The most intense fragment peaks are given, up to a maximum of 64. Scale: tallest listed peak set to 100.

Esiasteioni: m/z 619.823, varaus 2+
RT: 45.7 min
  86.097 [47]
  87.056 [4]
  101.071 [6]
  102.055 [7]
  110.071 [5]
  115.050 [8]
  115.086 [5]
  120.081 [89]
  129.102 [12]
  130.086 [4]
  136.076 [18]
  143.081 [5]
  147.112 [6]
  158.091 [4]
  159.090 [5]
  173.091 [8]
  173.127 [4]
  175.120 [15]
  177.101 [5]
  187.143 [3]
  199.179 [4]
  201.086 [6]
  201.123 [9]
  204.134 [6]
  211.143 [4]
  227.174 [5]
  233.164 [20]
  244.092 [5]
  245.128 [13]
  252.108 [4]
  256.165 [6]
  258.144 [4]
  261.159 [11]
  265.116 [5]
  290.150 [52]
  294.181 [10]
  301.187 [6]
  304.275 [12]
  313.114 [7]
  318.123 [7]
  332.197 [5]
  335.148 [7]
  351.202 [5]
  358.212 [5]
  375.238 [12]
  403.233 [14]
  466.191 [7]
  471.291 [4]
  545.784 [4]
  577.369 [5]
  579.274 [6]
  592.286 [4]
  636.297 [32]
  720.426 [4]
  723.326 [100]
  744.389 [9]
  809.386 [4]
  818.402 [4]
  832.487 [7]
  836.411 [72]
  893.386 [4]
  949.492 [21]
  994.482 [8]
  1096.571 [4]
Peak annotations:
175.12: y1 +R
335.15: y2 +C(+57.02)
466.19: y3 +M
579.27: y4 +L
636.30: y5 +G
723.33: y6 +S
836.41: y7 +L
949.49: y8 +L
1096.57: y9 +F
143.08: b2 +AA
290.15: b3 +F
403.23: b4 +L
158.09: y1-NH3
318.12: y2-NH3
818.40: y7-H2O
115.09: a2
375.24: a4
173.13: LS-CO internal
199.18: LL-CO internal
201.12: LS internal
227.17: LL internal
233.16: FL-CO internal
258.14: LSG internal
261.16: FL internal
332.20: AFL internal
86.10: Imm-L/I
120.08: Imm-F
First choice: AAFLLSGLMC(+57.02)R (confident, 99%)
Modified residues: carbamidomethylation on C10; Molecular formula: C54H91N15O14S2; Theoretical neutral mass: 1237.6311 Da; Cleavages seen: 9 of 10; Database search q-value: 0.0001; Protein match: V-type proton ATPase subunit H (TGGT1_208590, S7UIP4); Location: 167-177; Protein's organism: Toxoplasma gondii; Order not fixed by the main ion series: none

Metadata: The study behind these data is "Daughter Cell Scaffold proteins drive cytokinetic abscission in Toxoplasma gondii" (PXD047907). Sample origin: Toxoplasma gondii GT1. Experimental condition: material: tachyzoites. Proteolysis: trypsin. Source instrument: Q Exactive.